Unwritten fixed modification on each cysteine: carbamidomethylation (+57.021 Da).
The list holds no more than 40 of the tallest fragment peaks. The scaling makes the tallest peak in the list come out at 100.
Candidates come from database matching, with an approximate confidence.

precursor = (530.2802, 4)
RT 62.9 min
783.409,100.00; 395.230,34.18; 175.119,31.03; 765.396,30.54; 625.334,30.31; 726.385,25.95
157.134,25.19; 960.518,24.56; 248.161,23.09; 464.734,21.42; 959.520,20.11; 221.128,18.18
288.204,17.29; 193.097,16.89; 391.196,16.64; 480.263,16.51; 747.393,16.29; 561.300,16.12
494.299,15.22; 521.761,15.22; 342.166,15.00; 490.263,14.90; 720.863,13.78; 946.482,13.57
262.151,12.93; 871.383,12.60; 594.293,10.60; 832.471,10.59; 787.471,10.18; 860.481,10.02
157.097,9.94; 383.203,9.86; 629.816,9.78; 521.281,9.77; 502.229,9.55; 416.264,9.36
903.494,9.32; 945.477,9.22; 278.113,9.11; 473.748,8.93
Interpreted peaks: 175.119 (y1 +R) | 262.151 (y2 +S) | 391.196 (y3 +E) | 490.263 (y4 +V) | 561.300 (y5 +A) | 747.393 (y7 +SV) | 860.481 (y8 +L) | 765.396 (b8) | 383.203 (b8^2) | 594.293 (b12^2) | 629.816 (b13^2 +A) | 720.863 (b15-H2O^2) | 157.134 (a2)
Candidate sequences:
- ALSEHGAVVEGHALSVAVESR: fairly confident
Mass error: +2.4 ppm | Bonds covered: 9 of 20 | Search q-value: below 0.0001 | Measured neutral mass: 2117.092 Da | Residues whose order the peaks leave open: A1-V8, V9-H12, S15-V16

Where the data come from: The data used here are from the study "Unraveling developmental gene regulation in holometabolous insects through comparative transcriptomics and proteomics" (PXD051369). The origin of the sample is Bombyx mori. Conditions of this sample: material: whole animal; time: pupa, day 3 post-pupation; stage: pupa. Digest: trypsin. Fragment spectra were generated by HCD and measured on Orbitrap Exploris 480.